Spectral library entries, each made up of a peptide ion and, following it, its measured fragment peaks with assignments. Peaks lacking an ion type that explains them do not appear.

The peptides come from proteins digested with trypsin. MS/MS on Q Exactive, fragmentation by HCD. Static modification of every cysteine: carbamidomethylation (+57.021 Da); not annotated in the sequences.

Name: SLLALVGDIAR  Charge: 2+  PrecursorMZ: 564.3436
158.092   103 [y1-17] / 173.128   999 [a2] / 175.119   411 [y1] / 201.123   939 [b2] / 272.124   114 [int. VGD] / 286.140   98 [int. GDI] / 296.197   124 [b3-18] / 298.211   105 [int. LLA]
314.207   425 [b3] / 359.240   325 [y3] / 367.235   152 [b4-18] / 385.246   105 [b4] / 474.266   78 [y4] / 531.287   441 [y5] / 630.354   553 [y6] / 743.440   380 [y7]
814.478   469 [y8]
Confidence in the match: almost certain

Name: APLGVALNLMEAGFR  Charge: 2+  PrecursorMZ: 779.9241
120.081   999 [immonium F] / 141.102   757 [a2] / 158.092   128 [y1-17] / 169.097   874 [b2] / 175.119   552 [y1] / 228.134   318 [int. GVA] / 264.171   156 [b3-18] / 268.166   484 [int. PLG]
311.208   138 [a4] / 339.202   345 [b4] / 367.233   309 [int. PLGV] / 438.271   306 [b5] / 450.244   210 [y4] / 710.329   237 [y6] / 823.413   246 [y7] / 937.453   320 [y8]
1050.543   354 [y9] / 1121.572   580 [y10] / 1277.659   306 [y12] / 1278.665   343 [y12 13C]
Confidence in the match: almost certain

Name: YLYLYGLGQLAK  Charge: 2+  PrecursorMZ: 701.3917
101.071   31 [immonium Q] / 129.102   78 [y1-18] / 130.085   43 [y1-17] / 136.075   999 [immonium Y] / 143.117   17 [int. GL-28] / 147.112   74 [y1] / 157.133   18 [int. LA-28] / 171.112   25 [int. GL]
185.127   21 [int. LA] / 186.086   42 [int. GQ] / 193.096   27 [int. YG-28] / 201.123   25 [y2-17] / 218.148   50 [y2] / 221.092   18 [int. YG] / 242.148   23 [int. QL] / 249.158   733 [a2]
277.153   502 [b2] / 299.170   58 [int. LGQ] / 331.233   57 [y3] / 334.174   31 [int. LYG] / 390.237   21 [int. LYL] / 440.216   145 [b3] / 441.278   18 [y4-18] / 459.289   24 [y4]
516.311   78 [y5] / 629.394   28 [y6] / 686.416   167 [y7] / 849.479   196 [y8] / 962.565   72 [y9] / 1125.623   76 [y10]
Confidence in the match: almost certain

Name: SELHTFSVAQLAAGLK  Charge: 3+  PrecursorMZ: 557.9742
101.071   350 [immonium Q] / 110.071   640 [immonium H] / 120.081   555 [immonium F] / 129.102   561 [y1-18] / 130.086   373 [y1-17] / 143.118   215 [int. VA-28] / 147.113   557 [y1] / 157.133   110 [int. LA-28]
159.112   157 [y3(2+)] / 171.113   106 [int. VA] / 185.129   135 [int. LA] / 189.087   138 [a2] / 200.102   649 [int. AQ] / 214.154   106 [int. QL-28] / 217.082   152 [b2] / 239.113   161 [int. HT]
242.150   139 [int. QL] / 251.150   140 [int. LH] / 260.196   184 [y2] / 313.186   255 [int. AQL] / 317.217   477 [y3] / 388.254   596 [y4] / 439.231   92 [a4] / 442.220   108 [b8-18(2+)]
459.292   999 [y5] / 467.220   270 [b4] / 550.260   159 [b5-18] / 568.276   380 [b5] / 572.375   959 [y6] / 683.411   520 [y7-17] / 697.323   220 [b6-18] / 700.433   382 [y7]
715.336   180 [b6] / 771.473   445 [y8] / 784.363   630 [b7-18] / 802.366   444 [b7] / 883.435   382 [b8-18] / 901.432   137 [b8] / 972.479   112 [b9]
Confidence in the match: almost certain

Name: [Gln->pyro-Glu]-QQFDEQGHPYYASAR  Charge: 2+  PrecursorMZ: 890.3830
110.071   272 [immonium H] / 120.080   359 [immonium F] / 136.075   293 [immonium Y] / 158.092   45 [y1-17] / 175.118   183 [y1] / 212.100   67 [a2] / 240.097   258 [b2] / 245.076   125 [int. DE]
263.102   126 [int. FD] / 299.138   114 [int. YY-28] / 327.134   63 [int. YY] / 333.187   87 [y3] / 387.162   62 [b3] / 392.144   84 [int. FDE] / 404.224   137 [y4] / 424.187   58 [int. PYY]
502.192   148 [b4] / 566.762   73 [y10-17(2+)] / 567.284   137 [y5] / 575.275   44 [y10(2+)] / 799.297   42 [b7-17] / 810.377   53 [y7-17] / 816.309   123 [b7] / 827.402   999 [y7]
881.878   64 [precursor-17(2+)] / 882.372   89 [precursor-17(2+) 13C] / 953.365   131 [b8] / 964.449   54 [y8] / 965.456   58 [y8 13C] / 1021.474   147 [y9] / 1149.527   49 [y10]
Confidence in the match: almost certain

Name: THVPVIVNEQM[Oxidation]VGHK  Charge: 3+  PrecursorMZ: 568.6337
102.055   60 [immonium E] / 110.071   297 [immonium H] / 129.102   92 [y1-18] / 130.086   82 [y1-17] / 147.112   104 [y1] / 167.092   140 [int. GH-28] / 169.133   275 [int. VP-28] / 185.164   144 [int. VI-28]
195.087   282 [int. GH] / 197.128   394 [int. VP] / 209.139   39 [int. HV-28] / 211.118   53 [a2] / 213.159   101 [int. VI] / 214.118   47 [int. VN] / 221.103   47 [b2-18] / 237.133   47 [int. HV]
239.113   999 [b2] / 244.091   55 [int. NE] / 266.161   43 [y2-18] / 284.170   74 [y2] / 294.153   55 [y5(2+)] / 296.196   75 [int. VPV] / 310.212   180 [int. PVI] / 320.170   82 [b3-18]
338.181   922 [b3] / 341.192   127 [y3] / 409.279   77 [int. VPVI] / 440.257   50 [y4] / 523.299   44 [y5-64] / 534.301   240 [b5] / 587.296   51 [y5] / 647.385   206 [b6]
746.446   75 [b7] / 844.391   43 [y7] / 958.429   102 [y8] / 993.513   41 [y9-64] / 1057.491   50 [y9]
Confidence in the match: almost certain